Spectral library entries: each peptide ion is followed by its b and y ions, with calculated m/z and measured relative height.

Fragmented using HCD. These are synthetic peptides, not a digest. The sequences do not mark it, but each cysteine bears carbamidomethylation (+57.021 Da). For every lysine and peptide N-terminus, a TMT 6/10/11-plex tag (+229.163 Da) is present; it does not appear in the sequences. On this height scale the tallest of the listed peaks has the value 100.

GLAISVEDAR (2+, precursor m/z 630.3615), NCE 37
175.119/21 [y1]
246.156/100 [y2]
287.192/8 [b1]
361.183/6 [y3]
400.276/10 [b2]
471.313/18 [b3]
584.397/14 [b4]
671.429/13 [b5]
676.326/4 [y6]
770.497/5 [b6]
789.410/3 [y7]
860.447/4 [y8]
899.540/4 [b7]
973.531/2 [y9]
1014.567/20 [b8]
1085.604/3 [b9]

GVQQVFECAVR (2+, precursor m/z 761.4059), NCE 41
175.119/99 [y1]
274.187/10 [y2]
287.192/63 [b1]
345.224/9 [y3]
386.260/46 [b2]
505.255/40 [y4]
514.319/56 [b3]
634.298/9 [y5]
642.377/100 [b4]
741.446/62 [b5]
781.366/17 [y6]
880.435/12 [y7]
888.514/19 [b6]
1008.493/10 [y8]
1017.557/20 [b7]
1136.552/12 [y9]
1177.587/6 [b8]
1235.620/6 [y10]
1248.624/4 [b9]

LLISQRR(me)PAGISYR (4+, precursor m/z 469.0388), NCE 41
175.119/44 [y1]
338.182/10 [y2]
343.254/91 [b1]
363.881/2 [y9 3+]
370.915/3 [b7 3+]
382.208/3 [y7 2+]
406.567/2 [y10 3+]
425.214/43 [y3]
445.952/8 [b10 3+]
456.338/100 [b2]
467.267/7 [y8 2+]
470.811/3 [b6 2+]
473.272/5 [y12 3+]
483.647/6 [b11 3+]
510.967/9 [y13 3+]
512.658/8 [b12 3+]
538.298/7 [y4]
567.012/7 [b13 3+]
569.422/16 [b3]
595.320/21 [y5]
656.454/5 [b4]
666.357/9 [y6]
763.410/43 [y7]
768.483/3 [b12 2+]